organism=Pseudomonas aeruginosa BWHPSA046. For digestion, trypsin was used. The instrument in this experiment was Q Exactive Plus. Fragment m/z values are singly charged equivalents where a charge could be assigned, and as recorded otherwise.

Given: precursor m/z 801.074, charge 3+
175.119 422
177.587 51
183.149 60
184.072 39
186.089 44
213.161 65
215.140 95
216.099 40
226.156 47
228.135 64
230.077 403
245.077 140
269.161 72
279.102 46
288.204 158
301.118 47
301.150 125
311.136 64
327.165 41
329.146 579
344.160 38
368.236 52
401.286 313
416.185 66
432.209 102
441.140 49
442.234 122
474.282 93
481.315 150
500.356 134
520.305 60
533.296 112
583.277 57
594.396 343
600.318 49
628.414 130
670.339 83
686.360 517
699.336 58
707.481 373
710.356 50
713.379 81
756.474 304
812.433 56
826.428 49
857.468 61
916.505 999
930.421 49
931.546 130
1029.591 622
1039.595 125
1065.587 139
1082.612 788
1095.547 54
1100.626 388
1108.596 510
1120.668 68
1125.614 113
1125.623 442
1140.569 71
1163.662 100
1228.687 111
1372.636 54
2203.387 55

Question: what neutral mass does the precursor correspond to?
2400.200 Da, where the mass equals 3 times (m/z − 1.00728).

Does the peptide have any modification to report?
Yes, the following: carbamidomethylation on C15.

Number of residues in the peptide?
Length: 21 residues.

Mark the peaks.
y_7+ = 916.51, y_8+ = 1029.59, b_3+ = 329.15, y_1+ = 175.12, b_2+ = 230.08, y_9+ = 1100.63, y_3+ = 401.29, y_6+ = 756.47, y_2+ = 288.20, int DE = 245.08, y_4+ = 500.36, y_5+ = 628.41, a_3+ = 301.15, b_4+ = 442.23, y_10+ = 1228.69, int LT = 215.14, b_7+ = 713.38, int VL = 213.16, int QV = 228.14, b_3-H2O+ = 311.14, b_6-NH3+ = 583.28, b_13+ = 1372.64

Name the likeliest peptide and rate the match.
NDVLTGIDESEQALC(+57.02)QQVLLR
Estimated confidence: confident, 99%

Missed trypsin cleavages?
None.

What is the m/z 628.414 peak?
m/z 628.414, ion y_5+, the last 5 residues (QVLLR), charge 1+.